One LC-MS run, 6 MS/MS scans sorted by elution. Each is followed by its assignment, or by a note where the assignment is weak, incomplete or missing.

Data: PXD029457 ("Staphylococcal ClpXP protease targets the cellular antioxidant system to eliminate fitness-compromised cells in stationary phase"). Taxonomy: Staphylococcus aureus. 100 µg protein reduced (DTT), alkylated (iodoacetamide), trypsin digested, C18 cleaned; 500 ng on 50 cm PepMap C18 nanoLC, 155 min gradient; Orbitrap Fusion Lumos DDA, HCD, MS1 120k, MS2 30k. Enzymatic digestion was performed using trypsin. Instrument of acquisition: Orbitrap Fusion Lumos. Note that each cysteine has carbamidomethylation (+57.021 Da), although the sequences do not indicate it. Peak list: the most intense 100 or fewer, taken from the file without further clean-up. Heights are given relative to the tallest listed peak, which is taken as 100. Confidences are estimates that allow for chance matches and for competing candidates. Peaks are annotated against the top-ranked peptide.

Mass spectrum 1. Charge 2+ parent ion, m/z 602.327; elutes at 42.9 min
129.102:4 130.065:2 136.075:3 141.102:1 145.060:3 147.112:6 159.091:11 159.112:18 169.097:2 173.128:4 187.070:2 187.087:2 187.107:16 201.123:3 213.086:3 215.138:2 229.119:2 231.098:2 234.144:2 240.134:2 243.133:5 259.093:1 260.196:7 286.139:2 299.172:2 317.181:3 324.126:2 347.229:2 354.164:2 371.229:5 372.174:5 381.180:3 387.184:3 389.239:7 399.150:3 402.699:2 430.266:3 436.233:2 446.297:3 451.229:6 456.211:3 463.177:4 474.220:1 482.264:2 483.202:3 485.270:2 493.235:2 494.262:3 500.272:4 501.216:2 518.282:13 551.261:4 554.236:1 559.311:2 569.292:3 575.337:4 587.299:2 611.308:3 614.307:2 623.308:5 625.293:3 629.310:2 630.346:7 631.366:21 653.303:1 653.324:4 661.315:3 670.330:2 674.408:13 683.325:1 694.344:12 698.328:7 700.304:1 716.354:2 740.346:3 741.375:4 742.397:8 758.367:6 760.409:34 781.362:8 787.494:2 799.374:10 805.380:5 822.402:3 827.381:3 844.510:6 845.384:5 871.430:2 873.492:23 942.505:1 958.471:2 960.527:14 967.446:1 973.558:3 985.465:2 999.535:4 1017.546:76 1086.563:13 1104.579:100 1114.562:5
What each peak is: y1 +K (147.112) | y2 +I (260.196) | y3 +S (347.229) | y4 +V (446.297) | y5 +E (575.337) | y6 +V (674.408) | y7 +I (787.494) | y8 +G (844.510) | y9 +E (973.558) | b2 +ET (231.098) | b6 (629.310) | y1-H2O (129.102) | b2-H2O (213.086) | b4-H2O (399.150) | b6-H2O (611.308) | b7-H2O (740.346)
Peptide matches:
1) ETEGIVEVSIK [strong]
Explained intensity: 10%

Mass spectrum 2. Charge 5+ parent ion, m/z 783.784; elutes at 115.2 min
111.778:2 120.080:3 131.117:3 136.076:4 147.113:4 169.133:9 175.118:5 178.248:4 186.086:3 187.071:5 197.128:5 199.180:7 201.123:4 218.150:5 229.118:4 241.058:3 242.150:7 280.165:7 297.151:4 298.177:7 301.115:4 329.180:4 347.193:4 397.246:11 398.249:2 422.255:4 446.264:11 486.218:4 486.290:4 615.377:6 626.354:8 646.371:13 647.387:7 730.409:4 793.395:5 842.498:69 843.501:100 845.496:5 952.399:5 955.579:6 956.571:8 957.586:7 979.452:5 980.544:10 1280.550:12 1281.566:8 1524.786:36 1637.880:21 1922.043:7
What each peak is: y1 +R (175.118) | y5 (615.377) | y6 +D (730.409) | y7 +L (843.501) | y7++ (422.255) | y8 +H (980.544) | y14 (1524.786) | y15 +I (1637.880) | b2 +LQ (242.150) | int GQ (186.086) | int GE (187.071) | int LD-CO (201.123) | int LD (229.118) | immonium F (120.080)
Peptide matches:
1) LQEEDPTFHAHTDEETGQVIIGGMGELHLDILVDR [weak]
Further peaks fit a co-eluting peptide: IGM[+15.9949]TQVFGENGELIPVTVVEAK, charge 3, m/z 783.08; its peaks: y1 (147.113) | y2 (218.150) | y3 (347.193) | y4 (446.264) | b7 (793.395) | y8 (842.498) | y9 (955.579) | b9 (979.452)

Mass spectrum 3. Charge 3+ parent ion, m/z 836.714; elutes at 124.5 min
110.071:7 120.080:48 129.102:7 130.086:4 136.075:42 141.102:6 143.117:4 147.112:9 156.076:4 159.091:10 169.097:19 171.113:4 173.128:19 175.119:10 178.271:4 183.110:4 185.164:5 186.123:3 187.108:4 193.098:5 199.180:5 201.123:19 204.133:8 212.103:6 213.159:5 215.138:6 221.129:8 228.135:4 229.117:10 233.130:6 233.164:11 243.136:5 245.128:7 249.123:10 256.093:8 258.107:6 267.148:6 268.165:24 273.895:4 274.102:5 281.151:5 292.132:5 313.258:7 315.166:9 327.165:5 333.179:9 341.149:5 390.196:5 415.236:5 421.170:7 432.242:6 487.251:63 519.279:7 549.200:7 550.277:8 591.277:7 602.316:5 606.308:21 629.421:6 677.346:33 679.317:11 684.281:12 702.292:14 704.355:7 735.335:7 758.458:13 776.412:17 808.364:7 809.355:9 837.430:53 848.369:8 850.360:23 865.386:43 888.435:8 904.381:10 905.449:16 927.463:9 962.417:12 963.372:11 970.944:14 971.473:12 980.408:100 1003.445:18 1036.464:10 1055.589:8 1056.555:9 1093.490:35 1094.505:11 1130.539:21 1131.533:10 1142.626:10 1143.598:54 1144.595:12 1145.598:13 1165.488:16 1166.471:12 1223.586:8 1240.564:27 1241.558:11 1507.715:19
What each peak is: y1 +K (147.112) | y2 +G (204.133) | y3 +E (333.179) | y4 +V (432.242) | y5 +S (519.279) | y6 +S (606.308) | y7 +A (677.346) | y8 +V (776.412) | y9 +E (905.449) | y17++ (970.944) | b3 +GDT (274.102) | b4 +F (421.170) | y1-H2O (129.102) | y1-NH3 (130.086) | y2-H2O (186.123) | y2-NH3 (187.108) | y3-H2O (315.166) | y9-NH3 (888.435) | y15-NH3++ (865.386) | b3-H2O (256.093) | int PPYTFE (735.335) | immonium F (120.080) | immonium Y (136.075) | immonium W (159.091)
Peptide matches:
1) GDTFFPPYTFEDWEVASSVEGK [very strong]
Explained intensity: 26%
Further peaks fit a co-eluting peptide: DIYQALQQLIPNEK, charge 2, m/z 836.95; its peaks: b2 (229.117) | y3 (390.196) | y4 (487.251) | b5 (591.277) | b6 (704.355)

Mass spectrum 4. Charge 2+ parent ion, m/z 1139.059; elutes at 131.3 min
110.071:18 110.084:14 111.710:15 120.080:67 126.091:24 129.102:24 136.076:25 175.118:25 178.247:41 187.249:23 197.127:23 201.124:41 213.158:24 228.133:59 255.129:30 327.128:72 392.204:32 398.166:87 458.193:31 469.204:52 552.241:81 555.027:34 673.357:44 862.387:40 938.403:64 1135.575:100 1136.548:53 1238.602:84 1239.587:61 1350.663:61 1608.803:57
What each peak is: y4 (392.204) | y11 (1135.575) | b3 +[-17.0265]-QSQ (327.128) | b4 +A (398.166) | b5 +A (469.204) | b13 (1239.587) | y1-H2O (129.102) | b6-H2O (552.241) | int PYAVLE (673.357) | immonium Y (136.076)
Peptide matches:
1) [-17.0265]-QSQAATASATELPYAVLEAMGGK [strong]
Explained intensity: 41%

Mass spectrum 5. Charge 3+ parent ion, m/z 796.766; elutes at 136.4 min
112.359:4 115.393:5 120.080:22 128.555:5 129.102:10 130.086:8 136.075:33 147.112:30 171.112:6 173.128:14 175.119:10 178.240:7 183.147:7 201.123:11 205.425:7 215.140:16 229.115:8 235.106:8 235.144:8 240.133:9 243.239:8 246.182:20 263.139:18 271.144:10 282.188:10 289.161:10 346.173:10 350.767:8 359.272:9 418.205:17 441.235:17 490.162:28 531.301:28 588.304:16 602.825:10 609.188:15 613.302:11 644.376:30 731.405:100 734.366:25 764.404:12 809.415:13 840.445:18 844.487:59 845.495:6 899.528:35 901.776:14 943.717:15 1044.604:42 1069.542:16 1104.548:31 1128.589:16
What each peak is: y1 +R (175.119) | y2 +N (289.161) | y3 +E (418.205) | y5 +LL (644.376) | y6 +S (731.405) | y7 +I (844.487) | y9 +SL (1044.604) | b2 +YV (263.139) | a2 (235.144) | immonium Y (136.075) | y7 isotope (845.495)
Peptide matches:
1) YVGNIYTGSLYLSLISLLENR [strong]
Explained intensity: 37%

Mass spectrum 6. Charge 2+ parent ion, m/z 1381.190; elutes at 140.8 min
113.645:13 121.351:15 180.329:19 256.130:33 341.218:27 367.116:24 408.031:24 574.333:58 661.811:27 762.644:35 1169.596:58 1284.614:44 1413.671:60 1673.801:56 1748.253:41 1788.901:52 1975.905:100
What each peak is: y5 (574.333) | y10 (1169.596) | y11 +D (1284.614) | y12 +E (1413.671) | y14 +FI (1673.801) | int PAS (256.130)
Peptide matches:
1) GFVPASLISTDFIEDFSVFDGQTIR [weak]